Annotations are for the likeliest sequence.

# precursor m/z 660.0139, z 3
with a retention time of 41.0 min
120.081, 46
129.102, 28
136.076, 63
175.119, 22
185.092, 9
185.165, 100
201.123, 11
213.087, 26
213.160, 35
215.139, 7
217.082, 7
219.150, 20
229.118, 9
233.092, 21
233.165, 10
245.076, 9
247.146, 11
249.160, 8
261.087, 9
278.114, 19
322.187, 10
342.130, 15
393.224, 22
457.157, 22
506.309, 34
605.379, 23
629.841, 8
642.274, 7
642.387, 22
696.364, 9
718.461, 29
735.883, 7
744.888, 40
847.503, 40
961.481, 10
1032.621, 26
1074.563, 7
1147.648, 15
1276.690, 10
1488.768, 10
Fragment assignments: 175.119 = y1 +R, 322.187 = y2 +F, 393.224 = y3 +A, 506.309 = y4 +L, 605.379 = y5 +V, 718.461 = y6 +L, 847.503 = y7 +E, 1032.621 = y9 +GK, 1147.648 = y10 +D, 1276.690 = y11 +E, 696.364 = y12^2 +D, 1488.768 = y13 +P, 744.888 = y13^2, 213.160 = b2 +VI, 629.841 = y11-18^2, 735.883 = y13-18^2, 185.165 = a2, 185.092 = internal PD-28, 213.087 = internal PD, 217.082 = internal DE-28, 245.076 = internal DE, 278.114 = internal YN, 342.130 = internal PDE, 457.157 = internal PDED, 642.274 = internal PDEDGK, 120.081 = imm. F, 136.076 = imm. Y
Best hit: VIYNPDEDGKELVLAFR
Estimated probability: 99%
Alternatives: none in contention
PTMs: none
Elemental formula: C90H140N22O28
Calculated monoisotopic mass: 1977.0207 Da
Measured neutral mass: 1977.020 Da
Peptide ends: one end was not made by the enzyme
Residues the ladder does not order: V1-I2, Y3-N4, G9-K10

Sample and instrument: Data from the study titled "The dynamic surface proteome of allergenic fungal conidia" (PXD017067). The sample: organism: Alternaria alternata; material: resting conidia. The protein sample was treated with trypsin for digestion. What were the spectra measured on? Q Exactive.